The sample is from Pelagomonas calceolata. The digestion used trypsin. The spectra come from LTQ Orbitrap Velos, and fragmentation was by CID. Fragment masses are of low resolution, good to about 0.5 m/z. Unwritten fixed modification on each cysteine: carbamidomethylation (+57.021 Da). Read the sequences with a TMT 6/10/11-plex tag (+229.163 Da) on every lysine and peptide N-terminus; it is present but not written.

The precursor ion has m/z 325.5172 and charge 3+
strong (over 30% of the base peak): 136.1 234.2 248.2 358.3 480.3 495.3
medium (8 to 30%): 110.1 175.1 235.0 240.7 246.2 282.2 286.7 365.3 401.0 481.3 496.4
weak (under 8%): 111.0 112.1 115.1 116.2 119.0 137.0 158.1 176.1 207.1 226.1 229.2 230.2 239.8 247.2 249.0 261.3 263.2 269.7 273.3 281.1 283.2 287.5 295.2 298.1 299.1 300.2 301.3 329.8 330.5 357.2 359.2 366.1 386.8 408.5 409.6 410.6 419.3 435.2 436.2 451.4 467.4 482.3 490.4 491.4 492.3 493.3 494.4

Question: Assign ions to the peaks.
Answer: 175.1 y1 | 246.2 y2 | 480.3 y4 | 240.7 y4^2 | 358.3 b2 | 495.3 b3 | 248.2 b3^2 | 365.3 b5^2 | 401.0 b6^2 | 229.2 y2-NH3 | 273.3 a1 | 467.4 a3 | 110.1 H immonium | 136.1 Y immonium | 359.2 b2 iso1 | 481.3 y4 iso1 | 496.4 b3 iso1

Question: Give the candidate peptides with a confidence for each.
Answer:
1. AGHYAAR: firm

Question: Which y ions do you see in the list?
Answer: y1, y2 and y4.